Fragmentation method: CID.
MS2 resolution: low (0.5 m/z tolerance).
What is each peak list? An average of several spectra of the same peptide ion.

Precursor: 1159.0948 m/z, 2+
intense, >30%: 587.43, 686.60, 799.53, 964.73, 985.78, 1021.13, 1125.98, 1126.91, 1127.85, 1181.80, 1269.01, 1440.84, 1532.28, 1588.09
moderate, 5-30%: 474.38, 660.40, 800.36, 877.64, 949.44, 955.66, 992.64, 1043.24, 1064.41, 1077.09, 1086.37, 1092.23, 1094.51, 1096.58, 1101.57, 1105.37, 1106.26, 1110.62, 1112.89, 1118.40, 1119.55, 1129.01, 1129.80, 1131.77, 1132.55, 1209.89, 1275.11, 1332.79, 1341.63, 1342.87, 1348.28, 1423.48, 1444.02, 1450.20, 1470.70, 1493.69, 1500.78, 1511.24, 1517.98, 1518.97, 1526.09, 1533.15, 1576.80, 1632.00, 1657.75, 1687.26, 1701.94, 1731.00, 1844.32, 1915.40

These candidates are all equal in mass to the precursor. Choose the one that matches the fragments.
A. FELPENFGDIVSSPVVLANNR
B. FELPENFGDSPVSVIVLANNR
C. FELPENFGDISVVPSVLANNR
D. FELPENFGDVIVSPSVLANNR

Choice B, FELPENFGDSPVSVIVLANNR.

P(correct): 0.99
Fragment ions: 964.73 [y18^2], 1181.80 [y11], 1440.84 [y14], 799.53 [y7], 985.78 [y9], 1021.13 [y19^2], 686.60 [y6], 1269.01 [y12], 587.43 [y5], 1588.09 [y15], 1844.32 [b17], 1915.40 [b18], 1701.94 [y16], 800.36 [y7 iso1], 1332.79 [b12], 1731.00 [b16], 1518.97 [b14], 1632.00 [b15], 1500.78 [b14-H2O], 877.64 [b7], 474.38 [y4]